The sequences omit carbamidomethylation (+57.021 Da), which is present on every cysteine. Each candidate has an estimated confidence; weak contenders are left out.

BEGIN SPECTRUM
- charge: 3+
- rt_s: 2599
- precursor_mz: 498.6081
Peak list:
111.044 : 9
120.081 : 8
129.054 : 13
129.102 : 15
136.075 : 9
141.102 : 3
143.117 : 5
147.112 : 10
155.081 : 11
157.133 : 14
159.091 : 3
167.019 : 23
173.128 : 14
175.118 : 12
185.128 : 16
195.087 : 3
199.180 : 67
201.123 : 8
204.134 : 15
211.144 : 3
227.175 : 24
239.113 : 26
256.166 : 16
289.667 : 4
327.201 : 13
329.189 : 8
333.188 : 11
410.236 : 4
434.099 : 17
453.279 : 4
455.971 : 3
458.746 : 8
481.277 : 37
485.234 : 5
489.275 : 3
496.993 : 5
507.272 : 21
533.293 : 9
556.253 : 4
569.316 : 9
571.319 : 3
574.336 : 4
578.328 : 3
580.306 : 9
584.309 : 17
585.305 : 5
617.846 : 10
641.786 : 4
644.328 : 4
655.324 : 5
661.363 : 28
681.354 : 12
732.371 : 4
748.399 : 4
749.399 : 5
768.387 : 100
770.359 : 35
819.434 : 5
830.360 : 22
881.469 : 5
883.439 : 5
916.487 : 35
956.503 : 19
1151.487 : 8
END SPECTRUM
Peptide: LAAAPGPPASSAAVWK - confident, 99%
PTMs: none; Calculated mass: 1492.8038 Da; Precursor mass error: -0.9 ppm; Share of listed intensity explained: 32%; Bonds covered: 11 of 15; Protein: Zinc finger protein 414 (ZNF414, Q96IQ9); Location: 273-288; Organism: Homo sapiens; Residues whose order the peaks leave open: L1-A2, P5-G6, A12-V14
Labelled peaks:
147.112,y1
333.188,y2
574.336,y5
661.363,y6
748.399,y7
819.434,y8
916.487,y9
458.746,y9++
507.272,y10++
584.309,y12++
185.128,b2
256.166,b3
327.201,b4
481.277,b6
578.328,b7
129.102,y1-H2O
157.133,a2
453.279,a6
485.234,internal PASSAA
159.091,W immonium

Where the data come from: Species of origin: Homo sapiens. Fragmentation was done with HCD.